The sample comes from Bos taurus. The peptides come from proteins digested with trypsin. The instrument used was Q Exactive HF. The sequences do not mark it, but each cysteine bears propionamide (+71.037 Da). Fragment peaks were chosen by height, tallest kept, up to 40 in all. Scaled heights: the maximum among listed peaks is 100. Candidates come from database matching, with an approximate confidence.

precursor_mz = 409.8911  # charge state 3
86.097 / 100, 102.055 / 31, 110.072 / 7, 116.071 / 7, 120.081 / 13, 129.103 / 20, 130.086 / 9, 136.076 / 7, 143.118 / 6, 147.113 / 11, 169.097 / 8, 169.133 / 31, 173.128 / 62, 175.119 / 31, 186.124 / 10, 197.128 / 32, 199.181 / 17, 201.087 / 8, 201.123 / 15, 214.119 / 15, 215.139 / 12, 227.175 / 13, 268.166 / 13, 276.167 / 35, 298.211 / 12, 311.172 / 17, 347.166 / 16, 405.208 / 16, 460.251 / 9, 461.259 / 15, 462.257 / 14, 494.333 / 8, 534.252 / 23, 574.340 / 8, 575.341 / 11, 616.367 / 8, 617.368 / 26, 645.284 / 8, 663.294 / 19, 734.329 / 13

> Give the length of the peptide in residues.
Residue count: 11.

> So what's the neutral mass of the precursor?
That works out to 1226.651 Da: (m/z − 1.00728) × 3.

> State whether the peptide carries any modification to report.
No, none to report.

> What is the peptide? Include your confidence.
LIAPVAEEETR (prob. 99%)

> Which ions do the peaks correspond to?
imm. L/I at 86.097; imm. E at 102.055; internal-AP at 169.097; internal-PV-CO at 169.133; y1+ at 175.119; internal-PV at 197.128; a2+ at 199.181; internal-AE at 201.087; b2+ at 227.175; internal-APV at 268.166; y2+ at 276.167; b3+ at 298.211; y3+ at 405.208; b5+ at 494.333; y4+ at 534.252; y5-H2O+ at 645.284; y5+ at 663.294; y6+ at 734.329

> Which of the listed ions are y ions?
y1, y2, y3, y4, y5 and y6.